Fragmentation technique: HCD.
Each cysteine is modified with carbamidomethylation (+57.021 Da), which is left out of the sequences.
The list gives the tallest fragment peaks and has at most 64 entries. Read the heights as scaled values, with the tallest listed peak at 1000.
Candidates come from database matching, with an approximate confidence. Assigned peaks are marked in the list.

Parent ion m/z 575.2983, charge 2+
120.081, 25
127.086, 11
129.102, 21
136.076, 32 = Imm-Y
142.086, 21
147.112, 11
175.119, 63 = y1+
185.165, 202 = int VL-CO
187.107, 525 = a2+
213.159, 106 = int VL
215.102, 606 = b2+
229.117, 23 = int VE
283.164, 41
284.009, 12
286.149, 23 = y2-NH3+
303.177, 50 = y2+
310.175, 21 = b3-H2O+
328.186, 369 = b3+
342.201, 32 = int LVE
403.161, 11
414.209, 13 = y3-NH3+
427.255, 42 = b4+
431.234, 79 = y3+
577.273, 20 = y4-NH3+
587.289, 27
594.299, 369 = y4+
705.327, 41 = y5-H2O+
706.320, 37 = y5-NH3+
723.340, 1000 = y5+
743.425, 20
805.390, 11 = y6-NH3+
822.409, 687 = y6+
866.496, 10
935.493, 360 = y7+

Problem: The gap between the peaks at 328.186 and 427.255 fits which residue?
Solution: Observed difference: 99.069. Matching residue: valine (V). Residue mass: 99.068.

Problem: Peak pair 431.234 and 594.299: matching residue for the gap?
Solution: Subtraction gives 163.065, which matches the residue mass of tyrosine (Y) (163.063).

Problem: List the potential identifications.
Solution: DVLVEYQQR [0.99]

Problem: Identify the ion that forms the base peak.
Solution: The ion y5+ accounts for m/z 723.340: the last 5 residues (EYQQR), charge 1+.

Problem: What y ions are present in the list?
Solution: y1, y2, y3, y4, y5, y6 and y7.

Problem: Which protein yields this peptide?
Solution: Uridine phosphorylase 2 (UPP2, O95045), residues 292 to 300.

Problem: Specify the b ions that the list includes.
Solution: b2, b3 and b4.